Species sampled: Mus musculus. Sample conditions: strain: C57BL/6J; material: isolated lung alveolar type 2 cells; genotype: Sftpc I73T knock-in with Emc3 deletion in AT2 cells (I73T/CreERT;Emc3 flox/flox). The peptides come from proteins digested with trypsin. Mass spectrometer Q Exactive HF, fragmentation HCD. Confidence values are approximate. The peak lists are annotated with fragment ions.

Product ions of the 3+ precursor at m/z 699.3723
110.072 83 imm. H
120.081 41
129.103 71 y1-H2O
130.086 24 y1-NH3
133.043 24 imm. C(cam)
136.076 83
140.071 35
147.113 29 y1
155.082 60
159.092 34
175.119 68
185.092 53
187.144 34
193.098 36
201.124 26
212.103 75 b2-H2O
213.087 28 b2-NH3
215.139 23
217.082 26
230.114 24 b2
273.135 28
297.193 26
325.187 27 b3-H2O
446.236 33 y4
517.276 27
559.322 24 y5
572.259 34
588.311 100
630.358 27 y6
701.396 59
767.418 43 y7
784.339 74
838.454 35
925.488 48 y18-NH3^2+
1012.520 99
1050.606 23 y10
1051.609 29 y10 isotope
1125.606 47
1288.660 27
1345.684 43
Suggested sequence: QTISNAC[Carbamidomethyl]GTIGLIHAIANNK [highly likely, 90%]
Theoretical neutral mass: 2095.0844 Da | Bond coverage: 7 of 19 | Source protein: Ubiquitin carboxyl-terminal hydrolase isozyme L3 (Uchl3, Q9JKB1) | Protein positions: 89-108 | Measured neutral mass: 2095.095 Da
Probable second peptide in the scan: NWRDPDQTDGPGLGYLSSHIANVER/4 at m/z 700.09, with y1 175.119, y4 517.276, b4 572.259, y5 588.311, y6 701.396, b6 784.339, y7 838.454, y9 1012.520, y10 1125.606, y11 1288.660, y12 1345.684